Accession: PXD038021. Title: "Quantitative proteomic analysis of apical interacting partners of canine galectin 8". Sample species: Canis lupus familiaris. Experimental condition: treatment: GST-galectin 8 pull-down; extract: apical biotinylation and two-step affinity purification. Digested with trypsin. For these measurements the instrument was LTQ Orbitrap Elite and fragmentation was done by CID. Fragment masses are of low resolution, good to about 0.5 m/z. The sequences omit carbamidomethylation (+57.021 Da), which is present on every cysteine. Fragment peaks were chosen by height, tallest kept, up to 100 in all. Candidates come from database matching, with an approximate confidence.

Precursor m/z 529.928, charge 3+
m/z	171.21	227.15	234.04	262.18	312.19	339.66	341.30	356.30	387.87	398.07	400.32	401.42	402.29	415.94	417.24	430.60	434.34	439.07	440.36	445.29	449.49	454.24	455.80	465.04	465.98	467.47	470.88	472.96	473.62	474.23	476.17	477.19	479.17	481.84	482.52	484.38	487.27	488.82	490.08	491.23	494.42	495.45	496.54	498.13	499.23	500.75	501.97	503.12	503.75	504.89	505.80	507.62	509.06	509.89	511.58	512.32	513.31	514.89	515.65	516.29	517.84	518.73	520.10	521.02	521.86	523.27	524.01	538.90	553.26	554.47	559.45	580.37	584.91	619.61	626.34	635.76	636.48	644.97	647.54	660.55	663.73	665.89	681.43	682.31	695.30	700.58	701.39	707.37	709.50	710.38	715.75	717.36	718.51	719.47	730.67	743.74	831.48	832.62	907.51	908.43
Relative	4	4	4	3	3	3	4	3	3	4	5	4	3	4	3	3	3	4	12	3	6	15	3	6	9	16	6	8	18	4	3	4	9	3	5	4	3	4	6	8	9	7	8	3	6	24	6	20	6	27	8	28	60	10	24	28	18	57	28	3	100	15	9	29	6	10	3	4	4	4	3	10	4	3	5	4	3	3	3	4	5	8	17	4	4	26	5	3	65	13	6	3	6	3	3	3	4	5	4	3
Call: GISCYRGLTGGFGSR
Confidence: 99%
Alternatives: nothing close
Formula: C67H106N22O21S
Calculated mass: 1586.7624 Da
Share of listed intensity explained: 18%
Cleavages seen: 5 of 14
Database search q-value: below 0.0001
Precursor neutral mass: 1586.762 Da
Order not shown by the fragments: G1-I2, C4-L8, G11-R15
Explained peaks: b2 171.21; b8^2+ 454.24; y13^3+ 473.62; y5 523.27; y6 580.37; y12^2+ 665.89; y7 681.43; y7 iso1 682.31; y13-H2O^2+ 700.58; y13^2+ 709.50; b8 907.51